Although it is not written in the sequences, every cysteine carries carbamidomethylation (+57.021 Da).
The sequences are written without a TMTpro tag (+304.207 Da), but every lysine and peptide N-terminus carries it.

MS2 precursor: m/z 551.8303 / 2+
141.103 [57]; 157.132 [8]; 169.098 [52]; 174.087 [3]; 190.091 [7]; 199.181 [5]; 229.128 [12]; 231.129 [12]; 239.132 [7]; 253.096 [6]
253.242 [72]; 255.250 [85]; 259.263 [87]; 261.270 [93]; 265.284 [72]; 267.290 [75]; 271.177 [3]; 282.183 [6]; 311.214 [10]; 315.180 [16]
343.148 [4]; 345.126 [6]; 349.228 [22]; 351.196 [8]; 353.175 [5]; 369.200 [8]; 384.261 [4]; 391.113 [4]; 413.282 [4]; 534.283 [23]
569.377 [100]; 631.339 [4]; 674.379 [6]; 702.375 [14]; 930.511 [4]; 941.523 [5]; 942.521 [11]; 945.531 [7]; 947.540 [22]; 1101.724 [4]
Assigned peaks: 271.18 = y2-NH3, 384.26 = y3-NH3, 534.28 = b3, 569.38 = y5, 631.34 = b4, 674.38 = a5, 702.38 = b5
What it could be:
* GGDPALIR (prob. 0.90)
Elemental formula: C42[13C]7H84N12[15N]2O14; Calculated monoisotopic mass: 1101.6467 Da; Mass error: -0.6 ppm; Explained intensity: 16%; Bonds covered: 3 of 7; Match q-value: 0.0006; From protein: Serine--tRNA ligase, cytoplasmic (SARS1, P26636); Position in protein: 13-20; Precursor neutral mass: 1101.646 Da

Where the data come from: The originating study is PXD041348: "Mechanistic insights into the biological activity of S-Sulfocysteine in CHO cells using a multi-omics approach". Sample species: Cricetulus griseus. Recorded for this sample: run type: fraction series; strain: CHO-K1 GS; material: cells; extract: tryptic peptides, high pH reversed-phase fraction; fraction: fraction 2. Digestion of the proteins employed trypsin. These spectra were measured on timsTOF Pro.